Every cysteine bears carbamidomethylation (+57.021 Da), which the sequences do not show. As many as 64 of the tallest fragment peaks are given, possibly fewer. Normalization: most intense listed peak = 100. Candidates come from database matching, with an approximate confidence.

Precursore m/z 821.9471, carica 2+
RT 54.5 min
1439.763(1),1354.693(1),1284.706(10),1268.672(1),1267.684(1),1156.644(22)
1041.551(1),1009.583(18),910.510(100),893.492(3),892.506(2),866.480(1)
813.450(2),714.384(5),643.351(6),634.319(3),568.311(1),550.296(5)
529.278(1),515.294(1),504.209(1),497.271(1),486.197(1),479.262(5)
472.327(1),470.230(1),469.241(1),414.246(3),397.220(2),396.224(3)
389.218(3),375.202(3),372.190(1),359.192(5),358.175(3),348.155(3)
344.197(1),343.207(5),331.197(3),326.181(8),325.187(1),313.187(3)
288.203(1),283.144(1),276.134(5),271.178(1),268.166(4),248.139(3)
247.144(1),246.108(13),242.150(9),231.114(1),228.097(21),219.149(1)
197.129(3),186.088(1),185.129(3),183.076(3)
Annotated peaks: 343.207 y3 +PAR, 414.246 y4 +A, 515.294 y5 +T, 643.351 y7 +GA, 714.384 y8 +A, 813.450 y9 +V, 910.510 y10 +P, 1009.583 y11 +V, 1156.644 y12 +F, 1284.706 y13 +Q, 246.108 b3 +SSA, 359.192 b4 +L, 634.319 b6 +QF, 326.181 y3-NH3, 397.220 y4-NH3, 568.311 y6-H2O, 892.506 y10-H2O, 893.492 y10-NH3, 1267.684 y13-NH3, 228.097 b3-H2O, 469.241 b5-H2O, 470.230 b5-NH3, 331.197 a4, 185.129 int. AL, 197.129 int. VP, 219.149 int. FV-CO, 242.150 int. LQ, 247.144 int. FV, 248.139 int. QF-CO, 268.166 int. PVA, 276.134 int. QF, 313.187 int. ALQ, 325.187 int. PVAG, 344.197 int. FVP, 375.202 int. QFV, 389.218 int. LQF, 396.224 int. PVAGA, 497.271 int. PVAGAT
Peptide: SSALQFVPVAGATAPAR 99%
PTMs: none | Chemical formula: C73H119N21O22 | Share of listed intensity explained: 89% | Backbone bonds with an ion: 11 of 16 | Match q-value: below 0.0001 | Source protein: U3 small nucleolar RNA-associated protein 6 N-terminal domain-containing protein (LMXM_34_1990, E9B677) | Position in protein: 736-752 | Neutral mass: 1641.880 Da | Stretches of unproven order: S1-A3, G11-A12, P15-R17

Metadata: The sample comes from Leishmania mexicana MHOM/GT/2001/U1103. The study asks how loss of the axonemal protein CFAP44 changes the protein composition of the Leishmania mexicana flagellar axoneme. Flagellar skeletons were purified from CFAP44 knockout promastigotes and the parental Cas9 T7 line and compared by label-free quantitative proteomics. Sample conditions: strain: MHOM/GT/2001/U1103 Cas9 T7; material: flagellar skeletons (axonemes) of promastigotes; genotype: parental (Cas9 T7); extract: detergent- and salt-insoluble flagellar skeleton fraction. Protease: trypsin. Setup: Q Exactive, HCD.